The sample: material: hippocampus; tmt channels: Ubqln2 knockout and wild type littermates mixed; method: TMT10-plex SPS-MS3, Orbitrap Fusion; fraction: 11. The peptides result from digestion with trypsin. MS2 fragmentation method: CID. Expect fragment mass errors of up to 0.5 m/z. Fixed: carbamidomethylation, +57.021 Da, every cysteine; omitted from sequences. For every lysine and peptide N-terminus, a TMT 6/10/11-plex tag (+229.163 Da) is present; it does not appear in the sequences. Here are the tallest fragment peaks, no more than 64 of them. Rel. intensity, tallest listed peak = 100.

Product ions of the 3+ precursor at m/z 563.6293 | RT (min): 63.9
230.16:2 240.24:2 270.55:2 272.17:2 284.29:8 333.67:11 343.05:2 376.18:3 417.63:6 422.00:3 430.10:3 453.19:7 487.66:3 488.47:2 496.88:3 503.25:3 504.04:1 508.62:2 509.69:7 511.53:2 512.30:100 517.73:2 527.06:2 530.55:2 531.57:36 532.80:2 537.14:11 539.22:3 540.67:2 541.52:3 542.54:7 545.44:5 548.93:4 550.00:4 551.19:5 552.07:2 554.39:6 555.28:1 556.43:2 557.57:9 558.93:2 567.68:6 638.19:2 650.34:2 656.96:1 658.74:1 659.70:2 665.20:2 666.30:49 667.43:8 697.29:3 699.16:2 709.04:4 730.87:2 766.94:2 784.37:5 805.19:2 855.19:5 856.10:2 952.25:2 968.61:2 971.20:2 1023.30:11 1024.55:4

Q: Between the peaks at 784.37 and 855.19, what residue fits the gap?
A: The two peaks differ by 70.82; this matches alanine (A), residue mass 71.04.

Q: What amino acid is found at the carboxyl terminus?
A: Residue: arginine (R).

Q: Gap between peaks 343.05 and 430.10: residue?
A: For a gap of 87.05, the match is serine (S), with residue mass 87.03.

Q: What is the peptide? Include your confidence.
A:
* ISHVPAASFQSCR [very strong]

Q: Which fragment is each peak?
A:
422.00,y3
697.29,y5
784.37,y6
855.19,y7
1023.30,y9
512.30,y9++
343.05,b1
430.10,b2
284.29,b3++
666.30,b4
333.67,b4++
417.63,b6++
453.19,b7++
496.88,b8++
539.22,a3
557.57,precursor-H2O+++
667.43,b4 isotope
856.10,y7 isotope